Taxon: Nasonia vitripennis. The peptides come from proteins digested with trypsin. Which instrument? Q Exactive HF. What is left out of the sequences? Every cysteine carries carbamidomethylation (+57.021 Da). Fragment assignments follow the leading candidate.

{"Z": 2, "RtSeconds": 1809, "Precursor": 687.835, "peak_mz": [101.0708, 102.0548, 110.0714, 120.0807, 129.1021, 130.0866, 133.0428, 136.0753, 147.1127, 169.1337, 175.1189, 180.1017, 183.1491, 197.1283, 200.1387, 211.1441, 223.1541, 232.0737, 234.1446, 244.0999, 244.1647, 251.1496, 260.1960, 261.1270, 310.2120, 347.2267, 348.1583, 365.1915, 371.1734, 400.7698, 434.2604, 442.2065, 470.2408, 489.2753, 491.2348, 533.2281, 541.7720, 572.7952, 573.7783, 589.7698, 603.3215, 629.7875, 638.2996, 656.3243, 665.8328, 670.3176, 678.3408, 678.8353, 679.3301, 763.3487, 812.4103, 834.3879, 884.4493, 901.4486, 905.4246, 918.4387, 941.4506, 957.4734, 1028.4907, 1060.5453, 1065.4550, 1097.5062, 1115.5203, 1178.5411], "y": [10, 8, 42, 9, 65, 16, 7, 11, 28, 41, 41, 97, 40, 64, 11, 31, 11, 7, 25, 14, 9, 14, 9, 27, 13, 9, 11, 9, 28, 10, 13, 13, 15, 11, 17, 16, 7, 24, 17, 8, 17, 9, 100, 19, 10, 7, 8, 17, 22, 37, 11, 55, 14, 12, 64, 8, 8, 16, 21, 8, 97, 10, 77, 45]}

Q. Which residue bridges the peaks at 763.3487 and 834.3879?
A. The difference is 71.0392, which corresponds to alanine (A), residue mass 71.0371.

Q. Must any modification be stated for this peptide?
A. No modification to report.

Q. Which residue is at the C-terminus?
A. R, arginine.

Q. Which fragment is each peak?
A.
101.0708,imm. Q
133.0428,imm. C(cam)
169.1337,a2
175.1189,y1
183.1491,int PL-CO
197.1283,b2
211.1441,int PL
232.0737,int CA
310.2120,b3
371.1734,int PLC
470.2408,b4
489.2753,y4
533.2281,y9++
589.7698,y10++
603.3215,y5
629.7875,y11-NH3++
638.2996,y11++
678.8353,prec-H2O++
763.3487,y6
834.3879,y7
905.4246,y8
1065.4550,y9
1178.5411,y10

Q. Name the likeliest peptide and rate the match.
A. VPLCAACNSQVR
Confidence in the match: very strong, 99%
Lower-ranked matches: none